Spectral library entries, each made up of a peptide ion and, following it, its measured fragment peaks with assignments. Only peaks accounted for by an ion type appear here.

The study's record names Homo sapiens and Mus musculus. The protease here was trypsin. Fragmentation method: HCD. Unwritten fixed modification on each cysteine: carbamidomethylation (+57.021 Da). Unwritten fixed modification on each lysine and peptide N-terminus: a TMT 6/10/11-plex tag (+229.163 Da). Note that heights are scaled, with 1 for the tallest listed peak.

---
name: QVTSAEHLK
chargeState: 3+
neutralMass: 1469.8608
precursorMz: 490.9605
Mz: [110.071,223.155,230.170,239.113,249.098,251.150,267.109,305.182,313.713,330.234,358.228,369.228,376.275,429.303,457.297,484.958,489.359,540.334,558.344,617.380,626.417,627.367,645.376,688.417,698.402,716.412,737.444,755.454,817.459,845.455,1014.570]
relInt: [0.57,0.06,0.59,0.03,0.05,0.05,0.04,0.05,0.25,0.06,0.22,0.03,1.00,0.03,0.15,0.03,0.77,0.03,0.11,0.03,0.16,0.12,0.25,0.08,0.07,0.28,0.02,0.03,0.10,0.46,0.02]
ion: ["imm H","int HL-CO","cleaved tag","int EH-CO","int EH-H2O","int HL","int EH","y6+++","y3++","a1+","b1+","y4-H2O++","y1+","a2+","b2+","precursor-H2O+++","y2+","b3-H2O+","b3+","a4+","y3+","b4-H2O+","b4+","a5+","b5-H2O+","b5+","y4-H2O+","y4+","a6+","b6+","y7+"]
Estimated confidence: 99%

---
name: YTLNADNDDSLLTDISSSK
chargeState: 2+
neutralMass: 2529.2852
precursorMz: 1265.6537
Mz: [230.169,365.237,376.274,393.232,463.308,494.280,550.338,607.360,637.371,721.413,750.450,907.464,966.518,1251.573,1257.116,1279.724]
relInt: [1.00,0.20,0.36,0.25,0.16,0.31,0.25,0.16,0.26,0.22,0.42,0.20,0.20,0.12,0.21,0.22]
ion: ["cleaved tag","a1+","y1+","b1+","y2+","b2+","y3+","b3+","y4+","b4+","y5+","b6+","y7+","b9+","precursor-NH3++","y10+"]
Estimated confidence: 99%